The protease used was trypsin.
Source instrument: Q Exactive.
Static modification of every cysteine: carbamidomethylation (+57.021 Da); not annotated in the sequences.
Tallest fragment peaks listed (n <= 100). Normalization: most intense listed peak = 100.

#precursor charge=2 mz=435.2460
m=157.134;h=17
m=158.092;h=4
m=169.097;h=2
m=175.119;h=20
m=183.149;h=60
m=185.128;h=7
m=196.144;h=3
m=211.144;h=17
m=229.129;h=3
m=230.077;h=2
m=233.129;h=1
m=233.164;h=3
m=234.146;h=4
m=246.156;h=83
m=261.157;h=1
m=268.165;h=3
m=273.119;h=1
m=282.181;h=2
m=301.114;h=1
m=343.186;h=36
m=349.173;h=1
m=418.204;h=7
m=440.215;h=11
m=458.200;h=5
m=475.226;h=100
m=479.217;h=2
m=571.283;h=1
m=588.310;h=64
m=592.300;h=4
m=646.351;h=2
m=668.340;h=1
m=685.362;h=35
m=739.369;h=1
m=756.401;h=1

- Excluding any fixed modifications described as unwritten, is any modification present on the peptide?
  No, nothing to report.

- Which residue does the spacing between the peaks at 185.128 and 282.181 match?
  Spacing 97.053 -> proline (P), residue mass 97.053.

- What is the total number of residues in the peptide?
  9 residues in total.

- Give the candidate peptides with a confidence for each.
    LAPLGGDAR	secure, 99%

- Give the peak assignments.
  a2 157.13 | y1-NH3 158.09 | internal AP 169.10 | y1 175.12 | internal PL-CO 183.15 | b2 185.13 | internal PL 211.14 | y2-NH3 229.13 | internal GGD 230.08 | y2 246.16 | internal PLG 268.17 | b3 282.18 | internal GGDA 301.11 | y7^2 343.19 | y4 418.20 | internal PLGGD 440.22 | y5-NH3 458.20 | y5 475.23 | y6-NH3 571.28 | y6 588.31 | y7-NH3 668.34 | y7 685.36 | y8-NH3 739.37 | y8 756.40